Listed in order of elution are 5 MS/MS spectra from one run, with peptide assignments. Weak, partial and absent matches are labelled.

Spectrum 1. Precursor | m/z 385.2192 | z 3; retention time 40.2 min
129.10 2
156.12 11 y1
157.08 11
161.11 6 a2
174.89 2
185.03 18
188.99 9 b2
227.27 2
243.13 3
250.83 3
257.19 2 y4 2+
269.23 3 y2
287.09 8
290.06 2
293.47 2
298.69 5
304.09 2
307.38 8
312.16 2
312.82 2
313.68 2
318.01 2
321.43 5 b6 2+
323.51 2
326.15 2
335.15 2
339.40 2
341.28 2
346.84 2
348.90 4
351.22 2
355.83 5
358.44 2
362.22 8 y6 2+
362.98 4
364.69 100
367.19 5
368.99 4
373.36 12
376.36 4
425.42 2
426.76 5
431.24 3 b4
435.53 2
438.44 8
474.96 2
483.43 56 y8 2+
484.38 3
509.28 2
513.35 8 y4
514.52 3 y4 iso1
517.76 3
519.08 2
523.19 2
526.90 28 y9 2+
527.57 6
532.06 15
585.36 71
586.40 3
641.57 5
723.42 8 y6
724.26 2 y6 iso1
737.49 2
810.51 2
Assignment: TSNKPLMIIH (near certain)

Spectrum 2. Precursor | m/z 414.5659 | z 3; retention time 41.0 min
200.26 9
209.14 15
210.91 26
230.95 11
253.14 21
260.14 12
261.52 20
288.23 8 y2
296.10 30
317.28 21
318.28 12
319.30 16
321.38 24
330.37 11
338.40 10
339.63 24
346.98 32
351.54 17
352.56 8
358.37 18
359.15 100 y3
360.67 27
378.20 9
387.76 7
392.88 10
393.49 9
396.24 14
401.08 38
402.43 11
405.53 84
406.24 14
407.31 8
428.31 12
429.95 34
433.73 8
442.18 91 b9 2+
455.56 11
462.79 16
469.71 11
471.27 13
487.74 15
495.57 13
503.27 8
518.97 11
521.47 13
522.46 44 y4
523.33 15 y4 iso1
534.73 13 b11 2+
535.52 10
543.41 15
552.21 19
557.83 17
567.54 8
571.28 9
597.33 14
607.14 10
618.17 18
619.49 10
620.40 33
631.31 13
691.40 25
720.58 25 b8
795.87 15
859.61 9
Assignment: GGGHVAQIYAIR (long shot)

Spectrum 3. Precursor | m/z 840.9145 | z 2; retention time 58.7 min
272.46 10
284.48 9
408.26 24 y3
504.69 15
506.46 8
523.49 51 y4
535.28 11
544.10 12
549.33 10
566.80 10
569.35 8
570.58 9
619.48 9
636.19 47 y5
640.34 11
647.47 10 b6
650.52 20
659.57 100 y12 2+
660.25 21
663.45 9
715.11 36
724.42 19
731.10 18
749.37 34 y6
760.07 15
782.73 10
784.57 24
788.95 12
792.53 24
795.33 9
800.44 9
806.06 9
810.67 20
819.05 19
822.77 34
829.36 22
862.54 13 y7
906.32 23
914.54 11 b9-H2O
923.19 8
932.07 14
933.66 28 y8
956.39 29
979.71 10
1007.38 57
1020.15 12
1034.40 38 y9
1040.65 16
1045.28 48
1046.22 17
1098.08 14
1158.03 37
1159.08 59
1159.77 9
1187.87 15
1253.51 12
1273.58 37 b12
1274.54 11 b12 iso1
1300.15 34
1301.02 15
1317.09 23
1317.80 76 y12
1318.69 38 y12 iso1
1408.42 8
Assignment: AYEPADTALLLDNM(ox)K (near certain)

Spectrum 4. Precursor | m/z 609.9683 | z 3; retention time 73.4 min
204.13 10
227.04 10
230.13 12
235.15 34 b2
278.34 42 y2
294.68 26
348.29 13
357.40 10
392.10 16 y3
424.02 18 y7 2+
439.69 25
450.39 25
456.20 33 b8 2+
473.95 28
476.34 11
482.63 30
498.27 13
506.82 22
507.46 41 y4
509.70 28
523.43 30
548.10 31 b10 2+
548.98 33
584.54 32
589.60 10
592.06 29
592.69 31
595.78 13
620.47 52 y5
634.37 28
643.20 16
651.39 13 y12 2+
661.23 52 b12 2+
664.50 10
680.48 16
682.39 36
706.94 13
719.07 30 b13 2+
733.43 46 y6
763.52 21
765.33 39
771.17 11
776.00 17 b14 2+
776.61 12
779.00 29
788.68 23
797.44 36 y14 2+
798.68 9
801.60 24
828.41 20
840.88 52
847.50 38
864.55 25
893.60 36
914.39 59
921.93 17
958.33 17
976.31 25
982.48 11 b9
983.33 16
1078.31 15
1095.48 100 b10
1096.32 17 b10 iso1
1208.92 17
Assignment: YAYEPADTALLLDNMK (near certain)

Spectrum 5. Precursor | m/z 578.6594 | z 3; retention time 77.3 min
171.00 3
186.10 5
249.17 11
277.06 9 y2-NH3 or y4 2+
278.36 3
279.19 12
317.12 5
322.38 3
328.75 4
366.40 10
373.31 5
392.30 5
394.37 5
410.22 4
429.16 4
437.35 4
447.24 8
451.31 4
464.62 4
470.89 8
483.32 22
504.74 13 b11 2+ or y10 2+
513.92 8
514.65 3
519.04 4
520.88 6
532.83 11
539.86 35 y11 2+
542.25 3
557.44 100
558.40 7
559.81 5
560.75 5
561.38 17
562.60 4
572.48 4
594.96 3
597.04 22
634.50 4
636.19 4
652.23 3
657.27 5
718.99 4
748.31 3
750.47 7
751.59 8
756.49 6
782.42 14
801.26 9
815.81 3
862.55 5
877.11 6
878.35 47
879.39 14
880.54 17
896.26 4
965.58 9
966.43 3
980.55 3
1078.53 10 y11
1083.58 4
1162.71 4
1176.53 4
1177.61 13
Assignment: VLVEPDAGAGVAVMKFK selected as M+3 (toss-up); alternatively DYLHLPPEIVPATLR (long shot)

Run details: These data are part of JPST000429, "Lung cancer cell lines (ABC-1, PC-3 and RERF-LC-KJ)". In terms of species, the sample is from Homo sapiens. Experimental condition: strain: RERF-LC-KJ; material: cells; health: lung adenocarcinoma. The protease used was trypsin. These are CID spectra acquired on LTQ Orbitrap. Low-resolution MS/MS; allow 0.5 m/z on fragment masses.